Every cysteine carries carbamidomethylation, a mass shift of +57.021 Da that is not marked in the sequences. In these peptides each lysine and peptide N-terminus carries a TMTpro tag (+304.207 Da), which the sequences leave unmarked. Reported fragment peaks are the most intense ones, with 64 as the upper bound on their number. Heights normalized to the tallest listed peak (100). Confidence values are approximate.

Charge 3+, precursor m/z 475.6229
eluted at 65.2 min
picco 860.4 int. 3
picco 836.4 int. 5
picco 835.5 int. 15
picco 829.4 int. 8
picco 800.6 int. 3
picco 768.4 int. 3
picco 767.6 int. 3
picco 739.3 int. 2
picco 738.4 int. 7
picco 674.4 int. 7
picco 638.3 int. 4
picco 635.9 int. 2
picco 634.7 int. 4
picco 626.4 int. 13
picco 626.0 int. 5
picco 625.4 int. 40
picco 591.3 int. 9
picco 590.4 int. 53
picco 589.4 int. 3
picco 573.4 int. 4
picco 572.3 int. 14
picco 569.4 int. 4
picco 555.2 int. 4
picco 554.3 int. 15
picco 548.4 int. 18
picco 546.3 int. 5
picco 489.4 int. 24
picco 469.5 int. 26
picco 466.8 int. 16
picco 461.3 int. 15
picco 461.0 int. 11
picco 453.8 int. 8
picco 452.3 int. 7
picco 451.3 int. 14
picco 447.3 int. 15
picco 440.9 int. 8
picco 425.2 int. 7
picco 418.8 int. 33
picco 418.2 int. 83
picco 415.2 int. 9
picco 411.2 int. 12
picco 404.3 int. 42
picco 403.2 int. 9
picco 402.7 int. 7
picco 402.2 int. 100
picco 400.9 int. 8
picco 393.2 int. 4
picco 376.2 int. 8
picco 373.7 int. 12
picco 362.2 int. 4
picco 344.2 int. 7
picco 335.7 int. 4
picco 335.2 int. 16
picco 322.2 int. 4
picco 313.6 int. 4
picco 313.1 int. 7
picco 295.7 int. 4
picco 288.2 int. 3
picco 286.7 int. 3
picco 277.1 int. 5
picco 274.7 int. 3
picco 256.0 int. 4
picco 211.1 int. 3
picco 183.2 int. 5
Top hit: ALTPIAEHLR
Posterior probability: 99%
Precursor error: -0.2 ppm | Bond coverage: 9 of 9 | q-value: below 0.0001 | Order not shown by the fragments: none
Fragment matches: y2 = 288.2; b1 = 376.2; b5²⁺ = 400.9; y7²⁺ = 418.2; y3 = 425.2; a2 = 461.3; b2 = 489.4; y4 = 554.3; y4 isotope = 555.2; b8²⁺ = 569.4; b3-H2O = 572.3; b3-H2O isotope = 573.4; b3 = 590.4; b3 isotope = 591.3; y5 = 625.4; b9²⁺ = 626.0; y6 = 738.4; y6 isotope = 739.3; b5 = 800.6; y7 = 835.5; y7 isotope = 836.4

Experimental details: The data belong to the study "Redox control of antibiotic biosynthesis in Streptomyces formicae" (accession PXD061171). The sample under study is from Streptomyces formicae. Cleaved with trypsin. Instrument = Orbitrap Eclipse; fragmentation = CID. Fragment tolerance: 0.5 m/z.